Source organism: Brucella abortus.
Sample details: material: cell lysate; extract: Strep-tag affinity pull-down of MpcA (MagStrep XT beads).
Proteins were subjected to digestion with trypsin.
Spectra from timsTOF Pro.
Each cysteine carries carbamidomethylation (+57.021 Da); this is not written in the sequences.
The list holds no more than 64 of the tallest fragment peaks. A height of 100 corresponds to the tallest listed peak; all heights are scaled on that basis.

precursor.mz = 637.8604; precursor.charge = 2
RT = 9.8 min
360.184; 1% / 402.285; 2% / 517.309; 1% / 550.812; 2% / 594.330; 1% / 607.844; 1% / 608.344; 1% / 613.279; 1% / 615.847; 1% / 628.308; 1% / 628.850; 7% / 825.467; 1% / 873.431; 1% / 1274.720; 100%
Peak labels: 402.285 (y(3)), 517.309 (y(4)), 873.431 (b(9)), 550.812 (b(11)++), 628.850 (p-H2O++), 1274.720 (p)
Likeliest peptide: ASAGTITRDKVR
Conf.: probable
Mods: none
Molecular formula: C52H95N19O18
Theoretical neutral mass: 1273.7102 Da
Precursor mass error: -3.1 ppm
Matched intensity: 93%
Bond coverage: 3 of 11
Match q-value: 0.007
From protein: Large ribosomal subunit protein uL11 (rplK, Q57CP4)
Neutral mass: 1273.706 Da
Order not fixed by the main ion series: A1-R8, K10-V11